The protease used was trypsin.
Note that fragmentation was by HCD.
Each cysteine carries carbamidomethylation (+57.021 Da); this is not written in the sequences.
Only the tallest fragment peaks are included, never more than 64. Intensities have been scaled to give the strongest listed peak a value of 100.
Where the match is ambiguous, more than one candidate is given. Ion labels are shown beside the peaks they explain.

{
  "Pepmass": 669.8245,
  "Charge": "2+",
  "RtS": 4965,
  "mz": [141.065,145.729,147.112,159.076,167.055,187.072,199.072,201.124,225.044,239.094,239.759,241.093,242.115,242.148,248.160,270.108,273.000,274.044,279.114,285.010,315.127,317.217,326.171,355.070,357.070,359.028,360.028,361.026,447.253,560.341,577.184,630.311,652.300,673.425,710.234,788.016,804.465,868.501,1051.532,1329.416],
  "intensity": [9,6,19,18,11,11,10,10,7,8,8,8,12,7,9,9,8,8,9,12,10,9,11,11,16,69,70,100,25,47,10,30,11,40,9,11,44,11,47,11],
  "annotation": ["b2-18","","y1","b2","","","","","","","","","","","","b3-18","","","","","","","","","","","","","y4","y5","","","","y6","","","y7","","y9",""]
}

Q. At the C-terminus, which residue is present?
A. Lysine, i.e. K.

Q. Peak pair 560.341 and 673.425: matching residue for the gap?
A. Subtraction gives 113.084, which matches the residue mass of leucine or isoleucine (L/I) (113.084).

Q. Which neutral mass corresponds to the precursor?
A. The value is 1337.634 Da, the product of (m/z − 1.00728) and 2.

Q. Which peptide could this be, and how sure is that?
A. ASESCMILNSVK
Confidence: 99%

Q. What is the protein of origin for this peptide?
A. Putative redox protein (Bd0909, Q6MPE6, Bdellovibrio bacteriovorus), residues 123 to 134.

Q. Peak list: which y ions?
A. y1, y4, y5, y6, y7 and y9.

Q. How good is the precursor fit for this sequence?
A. theoretical_mz=669.8232; error=+1.9 ppm.